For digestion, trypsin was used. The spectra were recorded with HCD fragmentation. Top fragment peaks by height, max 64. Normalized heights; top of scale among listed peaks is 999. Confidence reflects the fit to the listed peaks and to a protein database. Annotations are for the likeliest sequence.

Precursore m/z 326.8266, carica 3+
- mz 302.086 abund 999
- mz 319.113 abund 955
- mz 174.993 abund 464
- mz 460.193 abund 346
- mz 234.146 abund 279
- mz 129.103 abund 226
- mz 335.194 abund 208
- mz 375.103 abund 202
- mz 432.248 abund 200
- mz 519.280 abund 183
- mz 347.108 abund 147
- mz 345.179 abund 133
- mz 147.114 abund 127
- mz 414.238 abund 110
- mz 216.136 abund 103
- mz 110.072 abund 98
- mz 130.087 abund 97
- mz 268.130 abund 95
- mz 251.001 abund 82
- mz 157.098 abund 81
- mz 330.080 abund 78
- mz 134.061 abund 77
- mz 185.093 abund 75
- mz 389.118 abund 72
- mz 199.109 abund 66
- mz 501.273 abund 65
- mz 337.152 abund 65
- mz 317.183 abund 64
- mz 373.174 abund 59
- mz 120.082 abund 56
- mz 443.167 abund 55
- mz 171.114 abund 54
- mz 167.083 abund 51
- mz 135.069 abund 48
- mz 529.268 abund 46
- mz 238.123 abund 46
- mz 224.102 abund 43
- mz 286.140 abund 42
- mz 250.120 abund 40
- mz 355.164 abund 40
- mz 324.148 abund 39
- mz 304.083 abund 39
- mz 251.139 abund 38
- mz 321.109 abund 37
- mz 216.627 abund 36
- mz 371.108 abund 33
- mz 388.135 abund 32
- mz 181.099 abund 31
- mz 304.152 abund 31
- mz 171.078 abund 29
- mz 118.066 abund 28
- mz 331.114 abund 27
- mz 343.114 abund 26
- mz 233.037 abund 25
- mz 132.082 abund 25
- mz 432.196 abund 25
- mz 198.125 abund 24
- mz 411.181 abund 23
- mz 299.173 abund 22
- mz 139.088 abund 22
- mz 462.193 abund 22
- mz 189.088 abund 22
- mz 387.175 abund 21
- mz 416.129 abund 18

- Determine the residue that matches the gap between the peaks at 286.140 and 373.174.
  Measured gap 87.034 versus residue mass 87.032: a match to serine (S).

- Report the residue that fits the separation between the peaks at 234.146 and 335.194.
  Peak-to-peak difference 101.048; matches threonine (T), residue mass 101.048.

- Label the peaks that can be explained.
    147.114 y1 +K
  234.146 y2 +S
  335.194 y3 +T
  432.248 y4 +P
  216.627 y4^2+
  519.280 y5 +S
  286.140 b2 +[+43.0058]-EI
  373.174 b3 +S
  129.103 y1-18
  130.087 y1-17
  216.136 y2-18
  317.183 y3-18
  414.238 y4-18
  501.273 y5-18
  251.139 y5-18^2+
  268.130 b2-18
  355.164 b3-18
  345.179 a3

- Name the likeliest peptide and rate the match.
  - [+43.0058]-EISSSPTSK (prob. 90%)

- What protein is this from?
  Serine/arginine repetitive matrix protein 2 (SRRM2, Q9UQ35), residues 452 to 460.